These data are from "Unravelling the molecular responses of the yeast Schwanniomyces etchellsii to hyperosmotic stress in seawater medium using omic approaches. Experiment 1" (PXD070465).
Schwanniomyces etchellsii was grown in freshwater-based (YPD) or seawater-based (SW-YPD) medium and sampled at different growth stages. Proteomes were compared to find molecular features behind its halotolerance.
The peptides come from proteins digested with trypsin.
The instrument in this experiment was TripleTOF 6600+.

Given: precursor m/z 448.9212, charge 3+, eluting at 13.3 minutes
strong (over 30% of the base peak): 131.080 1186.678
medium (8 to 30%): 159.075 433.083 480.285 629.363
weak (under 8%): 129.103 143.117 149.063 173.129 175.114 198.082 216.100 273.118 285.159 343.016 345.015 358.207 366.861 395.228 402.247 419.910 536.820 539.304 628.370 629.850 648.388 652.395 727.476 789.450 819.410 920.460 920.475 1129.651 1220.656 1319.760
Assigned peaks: 402.247 = y3 +NIR | 539.304 = y4 +H | 652.395 = y5 +I | 789.450 = y6 +H | 395.228 = y6^2+ | 480.285 = y8^2+ +GL | 536.820 = y9^2+ +I | 1129.651 = y10 +G | 1186.678 = y11 +G | 629.363 = y12^2+ +A | 419.910 = y12^3+ | 159.075 = b2 +SA | 216.100 = b3 +G | 273.118 = b4 +G | 131.080 = a2
Shortlist: {"SAGGIGLHIHNIR": 0.99}
Chemical formula: C58H97N21O16
Calculated mass: 1343.7422 Da
Precursor error: -0.3 ppm
Share of listed intensity explained: 78%